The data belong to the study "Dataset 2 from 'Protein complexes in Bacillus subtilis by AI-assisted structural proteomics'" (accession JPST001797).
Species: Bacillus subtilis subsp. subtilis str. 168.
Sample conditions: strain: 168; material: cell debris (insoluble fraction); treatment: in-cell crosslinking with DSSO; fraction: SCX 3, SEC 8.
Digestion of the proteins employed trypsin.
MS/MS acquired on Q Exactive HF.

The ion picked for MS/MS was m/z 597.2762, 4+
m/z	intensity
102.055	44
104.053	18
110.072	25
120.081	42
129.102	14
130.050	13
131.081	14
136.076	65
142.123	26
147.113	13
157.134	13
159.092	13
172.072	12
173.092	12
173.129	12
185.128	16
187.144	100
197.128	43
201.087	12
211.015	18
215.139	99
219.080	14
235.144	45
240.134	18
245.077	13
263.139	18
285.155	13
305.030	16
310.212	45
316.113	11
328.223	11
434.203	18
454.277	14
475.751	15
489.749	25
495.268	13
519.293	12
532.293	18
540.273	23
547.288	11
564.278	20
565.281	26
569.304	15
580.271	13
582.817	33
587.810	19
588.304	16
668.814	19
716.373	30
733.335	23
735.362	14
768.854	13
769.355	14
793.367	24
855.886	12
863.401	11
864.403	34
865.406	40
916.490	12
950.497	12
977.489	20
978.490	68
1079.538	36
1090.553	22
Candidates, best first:
  YVNGLESSAEDMSSSLFDAHVK (prob. 0.99)
Mods: none | Elemental formula: C102H156N26O38S | Theoretical neutral mass: 2385.0795 Da | Precursor error: -1.6 ppm | Explained intensity: 34% | Source protein: Succinate dehydrogenase flavoprotein subunit (sdhA, P08065) | Protein positions: 409-430 | Protein's organism: Bacillus subtilis | Residues whose order the peaks leave open: Y1-V2, N3-G4, D11-M12, S15-L16, A19-V21
Identified fragments: {"102.06": "imm(E)", "104.05": "imm(M)", "110.07": "imm(H)", "120.08": "imm(F)", "129.10": "y1-H2O", "136.08": "imm(Y)", "147.11": "y1", "235.14": "a2", "263.14": "b2", "285.16": "y5^2+", "316.11": "internal AED", "434.20": "b4", "454.28": "y4", "519.29": "a5", "547.29": "b5", "569.30": "y5", "668.81": "y12^2+", "716.37": "y6", "733.34": "y13^2+", "768.85": "y14^2+", "769.36": "y14^2+ M+1", "855.89": "y16^2+", "916.49": "y8", "1090.55": "y10"}